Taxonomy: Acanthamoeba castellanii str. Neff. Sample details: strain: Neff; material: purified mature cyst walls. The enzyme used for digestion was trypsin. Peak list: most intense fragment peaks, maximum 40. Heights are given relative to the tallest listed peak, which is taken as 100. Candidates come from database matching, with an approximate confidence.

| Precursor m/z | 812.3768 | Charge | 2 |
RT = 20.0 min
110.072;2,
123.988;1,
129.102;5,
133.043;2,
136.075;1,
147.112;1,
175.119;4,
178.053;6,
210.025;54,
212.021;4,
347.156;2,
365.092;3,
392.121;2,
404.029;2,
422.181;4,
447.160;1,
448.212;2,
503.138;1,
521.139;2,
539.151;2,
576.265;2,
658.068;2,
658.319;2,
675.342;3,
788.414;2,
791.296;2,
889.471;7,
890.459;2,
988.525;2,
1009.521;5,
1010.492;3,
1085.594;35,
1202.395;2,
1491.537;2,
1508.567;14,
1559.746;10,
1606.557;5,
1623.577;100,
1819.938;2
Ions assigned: y10 (1085.594), y8 (889.471), y1 (175.119), y6 (675.342), int. C(cam)GM(ox) (365.092), y7 (788.414), y5 (576.265), y6-17 (658.319), immonium C(cam) (133.043), b5 (539.151), b4 (392.121), y9 (988.525), b5-18 (521.139), y4 (448.212)
Proposed sequence: SSC(cam)GM(ox)PVTIVQSEGR (prob. 0.99)
Modifications: carbamidomethylation on C3 and oxidation on M5; Elemental formula: C64H110N20O25S2; Theoretical neutral mass: 1622.7392 Da; Precursor mass error: -0.1 ppm; Explained intensity: 22%; Backbone bonds with an ion: 9 of 14; Source protein: Cyst specific protein CSP 21, putative (ACA1_075240, L8HFK9); Residues: 156-170; Species: Acanthamoeba castellanii; Specificity: one end was not made by the enzyme; Stretches of unproven order: S1-G4, S12-G14